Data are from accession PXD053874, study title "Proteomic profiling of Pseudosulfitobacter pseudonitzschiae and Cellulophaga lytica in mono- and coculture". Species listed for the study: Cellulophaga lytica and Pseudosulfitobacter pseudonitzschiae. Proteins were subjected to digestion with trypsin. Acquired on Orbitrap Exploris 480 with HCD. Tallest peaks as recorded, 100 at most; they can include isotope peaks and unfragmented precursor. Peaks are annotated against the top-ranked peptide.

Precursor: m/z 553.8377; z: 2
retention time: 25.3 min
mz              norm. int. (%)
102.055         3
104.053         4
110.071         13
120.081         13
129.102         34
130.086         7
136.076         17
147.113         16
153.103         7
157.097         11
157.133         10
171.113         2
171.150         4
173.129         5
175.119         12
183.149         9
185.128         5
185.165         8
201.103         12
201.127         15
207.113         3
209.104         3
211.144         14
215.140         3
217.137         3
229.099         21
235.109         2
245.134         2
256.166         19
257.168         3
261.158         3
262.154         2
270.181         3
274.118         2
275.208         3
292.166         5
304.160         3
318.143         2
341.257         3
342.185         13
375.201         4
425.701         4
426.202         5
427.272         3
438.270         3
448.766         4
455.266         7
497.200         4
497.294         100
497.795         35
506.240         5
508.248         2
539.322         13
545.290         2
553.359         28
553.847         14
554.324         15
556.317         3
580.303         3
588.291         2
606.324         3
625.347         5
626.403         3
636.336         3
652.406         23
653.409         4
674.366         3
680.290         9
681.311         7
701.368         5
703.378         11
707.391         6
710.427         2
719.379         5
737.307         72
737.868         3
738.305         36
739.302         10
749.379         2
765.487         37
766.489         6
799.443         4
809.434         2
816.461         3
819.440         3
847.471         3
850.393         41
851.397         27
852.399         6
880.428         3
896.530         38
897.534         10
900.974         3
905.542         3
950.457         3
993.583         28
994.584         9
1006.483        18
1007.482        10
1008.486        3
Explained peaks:
| m/z | ion |
|---|---|
| 497.294 | y(8)^2+ |
| 896.530 | y(7) |
| 765.487 | y(6) |
| 497.795 | y(8)^2+ isotope |
| 129.102 | y(1)-H2O |
| 993.583 | y(8) |
| 652.406 | y(5) |
| 136.076 | immonium Y |
| 147.113 | y(1) |
| 211.144 | b(2) |
| 539.322 | y(4) |
| 342.185 | b(3) |
| 897.534 | y(7) isotope |
| 994.584 | y(8) isotope |
| 183.149 | a(2) |
| 455.266 | b(4) |
| 130.086 | y(1)-NH3 |
| 766.489 | y(6) isotope |
| 719.379 | int PMIITY |
| 653.409 | y(5) isotope |
| 104.053 | immonium M |
| 448.766 | y(7)^2+ |
| 427.272 | a(4) |
| 261.158 | y(4)-H2O^2+ |
| 438.270 | y(3) |
| 275.208 | y(2) |
| 556.317 | int PMIIT |
Top candidate: IPMIITYKK (confidence 99%)
PTMs: none
Calculated monoisotopic mass: 1105.6569 Da
Backbone bonds with an ion: 8 of 8
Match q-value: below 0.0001
Source protein: prolyl oligopeptidase (Celly_1179, F0RG41)
Position in protein: 453-461